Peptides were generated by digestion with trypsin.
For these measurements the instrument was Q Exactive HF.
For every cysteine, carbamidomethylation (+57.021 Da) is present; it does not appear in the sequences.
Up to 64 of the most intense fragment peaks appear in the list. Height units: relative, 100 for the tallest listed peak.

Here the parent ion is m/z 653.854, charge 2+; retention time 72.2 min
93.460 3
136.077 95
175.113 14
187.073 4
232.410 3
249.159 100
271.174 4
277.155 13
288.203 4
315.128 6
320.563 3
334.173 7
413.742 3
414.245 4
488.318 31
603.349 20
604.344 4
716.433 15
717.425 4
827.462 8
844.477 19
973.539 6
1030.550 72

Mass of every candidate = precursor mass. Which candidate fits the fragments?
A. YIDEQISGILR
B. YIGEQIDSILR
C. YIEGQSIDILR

Answer: B
b and y ions that find a matching peak: 3 for A, 9 for B and 5 for C.

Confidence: confident, 99%
Peaks accounted for: 136.08 (Imm-Y), 187.07 (internal GE), 249.16 (a2), 271.17 (y2-NH3), 277.16 (b2), 288.20 (y2), 315.13 (internal GEQ), 334.17 (b3), 413.74 (y7-H2O^2), 414.25 (y7-H2O^2 M+1), 488.32 (y4), 603.35 (y5), 716.43 (y6), 827.46 (y7-NH3), 844.48 (y7), 973.54 (y8), 1030.55 (y9)